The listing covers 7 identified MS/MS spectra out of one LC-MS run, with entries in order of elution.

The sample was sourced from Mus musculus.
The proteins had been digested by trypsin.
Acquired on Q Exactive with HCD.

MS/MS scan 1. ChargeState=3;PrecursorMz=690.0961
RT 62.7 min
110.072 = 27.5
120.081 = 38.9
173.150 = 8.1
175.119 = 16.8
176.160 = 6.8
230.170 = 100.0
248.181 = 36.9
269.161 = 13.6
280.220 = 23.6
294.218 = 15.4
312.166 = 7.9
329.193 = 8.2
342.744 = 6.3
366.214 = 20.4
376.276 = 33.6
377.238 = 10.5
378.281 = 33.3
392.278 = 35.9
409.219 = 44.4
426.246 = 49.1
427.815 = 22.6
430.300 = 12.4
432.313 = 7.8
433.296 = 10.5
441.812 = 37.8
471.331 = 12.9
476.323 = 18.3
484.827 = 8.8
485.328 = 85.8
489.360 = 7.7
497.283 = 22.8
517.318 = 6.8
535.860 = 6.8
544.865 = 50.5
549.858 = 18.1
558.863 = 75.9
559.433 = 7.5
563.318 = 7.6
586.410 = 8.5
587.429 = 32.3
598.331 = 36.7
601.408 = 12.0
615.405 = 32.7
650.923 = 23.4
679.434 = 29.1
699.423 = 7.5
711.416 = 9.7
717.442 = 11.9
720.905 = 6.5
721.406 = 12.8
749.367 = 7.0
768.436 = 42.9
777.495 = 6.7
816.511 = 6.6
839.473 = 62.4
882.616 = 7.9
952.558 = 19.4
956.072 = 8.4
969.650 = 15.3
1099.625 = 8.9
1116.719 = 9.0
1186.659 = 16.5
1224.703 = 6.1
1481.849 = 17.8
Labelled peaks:
120.081 imm. F
175.119 y1
230.170 cleaved tag
294.218 b1^2+
312.166 y3-NH3
329.193 y3
342.744 b2^2+
392.278 b3^2+
409.219 y4-NH3
426.246 y4
433.296 b4-NH3^2+
441.812 b4^2+
476.323 b5-H2O^2+
485.328 b5^2+
497.283 y5
549.858 b6-H2O^2+
558.863 b6^2+
559.433 a1
587.429 b1
598.331 y6
615.405 b7^2+
650.923 b8^2+
679.434 b9^2+
711.416 y7
768.436 y8
777.495 b11-H2O^2+
839.473 y9
882.616 b4
952.558 y10
969.650 b5
1099.625 y11
1116.719 b6
1186.659 y12
1481.849 y15
Suggested sequence: (tmt)-K(tmt)PVVSFIAGITAPPGR, 0.99

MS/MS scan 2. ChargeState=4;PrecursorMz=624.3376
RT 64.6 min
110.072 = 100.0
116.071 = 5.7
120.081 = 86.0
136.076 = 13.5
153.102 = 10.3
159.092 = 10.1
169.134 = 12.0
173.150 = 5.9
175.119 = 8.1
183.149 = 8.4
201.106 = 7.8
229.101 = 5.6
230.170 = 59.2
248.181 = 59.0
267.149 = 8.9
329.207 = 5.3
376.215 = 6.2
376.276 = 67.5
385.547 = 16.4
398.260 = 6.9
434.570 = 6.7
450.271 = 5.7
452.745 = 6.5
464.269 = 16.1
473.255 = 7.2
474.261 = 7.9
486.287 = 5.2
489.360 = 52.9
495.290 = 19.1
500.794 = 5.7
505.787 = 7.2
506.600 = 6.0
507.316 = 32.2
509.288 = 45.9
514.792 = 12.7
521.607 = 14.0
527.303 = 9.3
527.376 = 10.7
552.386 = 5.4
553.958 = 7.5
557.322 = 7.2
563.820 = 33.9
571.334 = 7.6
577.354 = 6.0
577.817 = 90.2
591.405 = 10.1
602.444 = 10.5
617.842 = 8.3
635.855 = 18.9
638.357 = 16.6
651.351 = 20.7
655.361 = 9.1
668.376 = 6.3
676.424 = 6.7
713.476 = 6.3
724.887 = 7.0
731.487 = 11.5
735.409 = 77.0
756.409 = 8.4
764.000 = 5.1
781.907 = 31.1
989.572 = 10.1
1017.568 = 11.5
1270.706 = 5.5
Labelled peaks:
110.072 imm. H
120.081 imm. F
201.106 internal PM-CO
229.101 internal PM
230.170 cleaved tag
376.276 y1
385.547 b8^3+
434.570 b9^3+
452.745 b6^2+
473.255 b2
507.316 y2
509.288 b7^2+
521.607 b11^3+
553.958 b12^3+
577.817 b8^2+
638.357 y3
651.351 b9^2+
724.887 b10^2+
735.409 y4
781.907 b11^2+
989.572 a7
1017.568 b7
Suggested sequence: (tmt)-QDRFAGLHFFNPVPMMK(tmt) at M+1, 0.99

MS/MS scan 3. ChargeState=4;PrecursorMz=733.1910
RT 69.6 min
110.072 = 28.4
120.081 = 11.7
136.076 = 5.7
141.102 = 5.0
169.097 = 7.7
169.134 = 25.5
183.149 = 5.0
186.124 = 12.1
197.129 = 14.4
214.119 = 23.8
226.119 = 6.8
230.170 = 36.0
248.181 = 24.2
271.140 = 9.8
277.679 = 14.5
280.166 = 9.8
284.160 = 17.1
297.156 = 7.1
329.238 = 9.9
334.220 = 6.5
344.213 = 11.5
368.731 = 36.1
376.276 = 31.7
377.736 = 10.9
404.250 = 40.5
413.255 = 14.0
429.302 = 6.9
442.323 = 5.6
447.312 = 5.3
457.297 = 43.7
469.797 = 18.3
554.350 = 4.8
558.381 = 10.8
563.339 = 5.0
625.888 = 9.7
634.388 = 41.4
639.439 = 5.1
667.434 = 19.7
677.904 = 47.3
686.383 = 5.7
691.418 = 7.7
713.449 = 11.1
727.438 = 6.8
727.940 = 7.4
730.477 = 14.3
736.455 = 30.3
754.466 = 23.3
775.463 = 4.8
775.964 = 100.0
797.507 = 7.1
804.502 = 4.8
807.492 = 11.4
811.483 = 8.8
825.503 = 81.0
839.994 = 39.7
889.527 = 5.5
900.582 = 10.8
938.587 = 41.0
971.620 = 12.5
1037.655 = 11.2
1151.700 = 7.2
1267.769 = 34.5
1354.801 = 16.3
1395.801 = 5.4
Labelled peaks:
141.102 internal AP-CO
169.097 internal AP
169.134 internal PV-CO
186.124 internal VN-CO
197.129 internal PV
214.119 internal VN
226.119 internal GAP
230.170 cleaved tag
271.140 internal NVG
284.160 internal PVS
297.156 internal PAQ
344.213 b1
376.276 y1
429.302 a2
457.297 b2
554.350 b3
634.388 y10^2+
639.439 a4
667.434 b4
677.904 y11^2+
713.449 y4-NH3
727.438 y12^2+
727.940 y12^2+ M+1
730.477 y4
736.455 b5-H2O
754.466 b5
775.964 y13^2+
797.507 a6
807.492 b6-H2O
811.483 y14^2+
825.503 b6
839.994 y15^2+
889.527 y16^2+
900.582 y6
938.587 b7
971.620 y7
1037.655 b8
1151.700 b9
1267.769 y10
1354.801 y11
Suggested sequence: (tmt)-NLPISALVNVGAPVSPAQAGLPTRK(tmt) at M+1, 0.99

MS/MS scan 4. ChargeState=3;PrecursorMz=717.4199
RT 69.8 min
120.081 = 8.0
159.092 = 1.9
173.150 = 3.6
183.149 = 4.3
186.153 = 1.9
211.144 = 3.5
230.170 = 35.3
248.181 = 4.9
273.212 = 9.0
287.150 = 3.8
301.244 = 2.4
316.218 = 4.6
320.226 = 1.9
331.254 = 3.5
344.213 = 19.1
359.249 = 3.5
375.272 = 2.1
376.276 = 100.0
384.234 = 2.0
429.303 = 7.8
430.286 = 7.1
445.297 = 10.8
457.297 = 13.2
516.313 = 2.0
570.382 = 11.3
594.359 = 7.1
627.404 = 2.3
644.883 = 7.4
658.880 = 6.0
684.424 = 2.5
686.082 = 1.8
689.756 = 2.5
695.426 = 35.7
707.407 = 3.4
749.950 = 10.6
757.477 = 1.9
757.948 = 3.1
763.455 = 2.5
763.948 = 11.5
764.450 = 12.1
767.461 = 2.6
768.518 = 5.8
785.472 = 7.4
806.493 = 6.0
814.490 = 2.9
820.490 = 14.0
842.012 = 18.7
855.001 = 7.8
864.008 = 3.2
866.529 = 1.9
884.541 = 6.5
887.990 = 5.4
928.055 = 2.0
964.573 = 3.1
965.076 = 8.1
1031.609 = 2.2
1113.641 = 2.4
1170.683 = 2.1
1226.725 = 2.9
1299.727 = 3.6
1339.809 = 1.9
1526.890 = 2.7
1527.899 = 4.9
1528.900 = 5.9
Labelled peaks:
120.081 imm. F
230.170 cleaved tag
316.218 a1
344.213 b1
359.249 y1-NH3
376.276 y1
429.303 a2
457.297 b2
570.382 b3
594.359 b9^2+
627.404 b4
658.880 b10^2+
684.424 b5
757.477 a6
767.461 b6-H2O
785.472 b6
866.529 b7-H2O
884.541 b7
1031.609 b8
1170.683 b9-NH3
1299.727 b10-NH3
Suggested sequence: (tmt)-NILGGTVFREAIIC(cam)K(tmt) at M+1, 0.90

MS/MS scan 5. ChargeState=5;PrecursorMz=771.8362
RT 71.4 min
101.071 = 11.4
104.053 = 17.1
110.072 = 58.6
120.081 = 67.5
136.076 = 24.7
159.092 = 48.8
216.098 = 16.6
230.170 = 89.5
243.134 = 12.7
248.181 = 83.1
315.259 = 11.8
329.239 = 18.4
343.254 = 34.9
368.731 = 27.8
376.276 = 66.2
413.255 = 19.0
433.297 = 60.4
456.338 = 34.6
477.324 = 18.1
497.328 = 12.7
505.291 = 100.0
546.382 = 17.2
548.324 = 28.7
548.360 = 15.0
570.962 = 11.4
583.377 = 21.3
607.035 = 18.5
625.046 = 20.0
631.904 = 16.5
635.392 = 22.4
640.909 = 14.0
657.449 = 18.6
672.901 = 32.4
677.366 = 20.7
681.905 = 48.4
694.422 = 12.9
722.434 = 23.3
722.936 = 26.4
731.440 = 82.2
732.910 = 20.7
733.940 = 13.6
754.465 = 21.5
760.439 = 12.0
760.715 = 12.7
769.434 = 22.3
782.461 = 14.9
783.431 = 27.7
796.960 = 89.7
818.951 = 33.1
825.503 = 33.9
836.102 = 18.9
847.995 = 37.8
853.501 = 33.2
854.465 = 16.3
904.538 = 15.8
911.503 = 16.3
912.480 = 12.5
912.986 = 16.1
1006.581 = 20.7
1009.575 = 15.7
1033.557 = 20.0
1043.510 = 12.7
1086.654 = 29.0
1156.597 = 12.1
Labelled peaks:
101.071 imm. Q
104.053 imm. M
110.072 imm. H
120.081 imm. F
216.098 internal TGG
230.170 cleaved tag
243.134 internal LE
376.276 y1
505.291 y6^2+
672.901 b8-H2O^2+
681.905 b8^2+
722.434 b9-H2O^2+
722.936 b9-H2O^2+ M+1
731.440 b9^2+
732.910 y11^2+
783.431 y12^2+
796.960 b10^2+
818.951 y13^2+
853.501 b11^2+
854.465 y14^2+
1009.575 y6
Suggested sequence: (tmt)-K(tmt)FITPESTVMLLEAQAATGGIIDPHRNEK(tmt) at M+1, 0.90

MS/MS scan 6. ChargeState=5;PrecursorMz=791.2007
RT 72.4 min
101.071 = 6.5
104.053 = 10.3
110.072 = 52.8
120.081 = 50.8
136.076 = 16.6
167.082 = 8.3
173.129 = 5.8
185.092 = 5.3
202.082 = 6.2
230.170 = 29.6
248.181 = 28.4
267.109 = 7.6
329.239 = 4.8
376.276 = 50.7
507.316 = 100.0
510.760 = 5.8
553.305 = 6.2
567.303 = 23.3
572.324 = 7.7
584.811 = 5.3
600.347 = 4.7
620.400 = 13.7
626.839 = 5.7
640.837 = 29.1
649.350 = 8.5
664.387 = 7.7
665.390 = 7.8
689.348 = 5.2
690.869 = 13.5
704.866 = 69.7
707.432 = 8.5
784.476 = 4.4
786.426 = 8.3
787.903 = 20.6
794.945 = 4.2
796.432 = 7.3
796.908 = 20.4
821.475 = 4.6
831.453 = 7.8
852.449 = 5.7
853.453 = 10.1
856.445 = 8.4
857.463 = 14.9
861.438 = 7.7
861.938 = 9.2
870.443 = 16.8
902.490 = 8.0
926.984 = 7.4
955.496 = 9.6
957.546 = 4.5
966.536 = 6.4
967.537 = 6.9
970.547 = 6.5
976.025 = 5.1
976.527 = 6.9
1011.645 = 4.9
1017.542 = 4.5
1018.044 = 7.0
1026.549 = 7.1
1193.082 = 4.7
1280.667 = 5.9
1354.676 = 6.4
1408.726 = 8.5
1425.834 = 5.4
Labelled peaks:
101.071 imm. Q
104.053 imm. M
110.072 imm. H
120.081 imm. F
136.076 imm. Y
167.082 internal PS-H2O
185.092 internal PS
202.082 internal NS
230.170 cleaved tag
267.109 internal HE
376.276 y1
507.316 y2
510.760 b6^2+
567.303 b7^2+
584.811 y8-H2O^2+
620.400 y3
640.837 b8^2+
704.866 b9^2+
707.432 y4
787.903 b11-H2O^2+
796.908 b11^2+
821.475 y5
861.438 b12-H2O^2+
861.938 b12-H2O^2+ M+1
870.443 b12^2+
926.984 b13^2+
955.496 b14^2+
966.536 y6-H2O
967.537 y6-H2O M+1
1193.082 b19^2+
1280.667 b8
1408.726 b9
Suggested sequence: (tmt)-FRC(cam)PETLFQPSFIGMESAGIHETTYNSIMK(tmt) at M+2, 0.85

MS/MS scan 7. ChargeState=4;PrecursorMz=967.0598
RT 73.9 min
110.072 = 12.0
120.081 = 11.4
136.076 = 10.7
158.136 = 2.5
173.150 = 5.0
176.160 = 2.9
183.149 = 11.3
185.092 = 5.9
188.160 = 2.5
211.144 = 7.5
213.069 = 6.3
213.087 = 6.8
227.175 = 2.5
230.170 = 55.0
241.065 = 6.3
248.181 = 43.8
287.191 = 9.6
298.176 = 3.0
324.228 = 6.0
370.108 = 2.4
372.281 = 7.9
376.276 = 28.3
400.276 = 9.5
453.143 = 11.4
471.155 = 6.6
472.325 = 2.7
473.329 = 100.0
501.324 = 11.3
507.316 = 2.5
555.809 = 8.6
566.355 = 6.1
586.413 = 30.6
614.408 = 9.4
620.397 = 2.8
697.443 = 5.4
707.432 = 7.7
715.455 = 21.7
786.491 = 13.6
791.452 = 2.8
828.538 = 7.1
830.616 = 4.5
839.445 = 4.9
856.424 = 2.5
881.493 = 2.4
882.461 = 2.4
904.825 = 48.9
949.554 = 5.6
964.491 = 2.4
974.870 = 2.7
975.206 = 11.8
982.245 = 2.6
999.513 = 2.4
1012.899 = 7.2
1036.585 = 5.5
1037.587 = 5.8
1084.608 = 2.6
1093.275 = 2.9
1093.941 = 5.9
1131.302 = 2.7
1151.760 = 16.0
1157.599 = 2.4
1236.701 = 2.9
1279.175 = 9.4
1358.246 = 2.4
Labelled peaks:
136.076 imm. Y
183.149 internal PL-CO
185.092 internal SP
211.144 internal PL
213.087 internal PD
227.175 internal LL
230.170 cleaved tag
287.191 b1
298.176 internal SPL
324.228 internal PLL
372.281 a2
376.276 y1
400.276 b2
473.329 y2
501.324 b3
566.355 internal PLLLE
586.413 y3
614.408 b4
697.443 b5-H2O
715.455 b5
786.491 b6
828.538 y5
904.825 b22^3+
949.554 b7
974.870 b24^3+
975.206 b24^3+ M+1
1036.585 b8
1037.587 b8 M+1
1093.275 b27^3+
1151.760 y8
Suggested sequence: (tmt)-GITITAYSPLGSPDRPSAK(tmt)PEDPLLLEIPK(tmt) at M+2, 0.90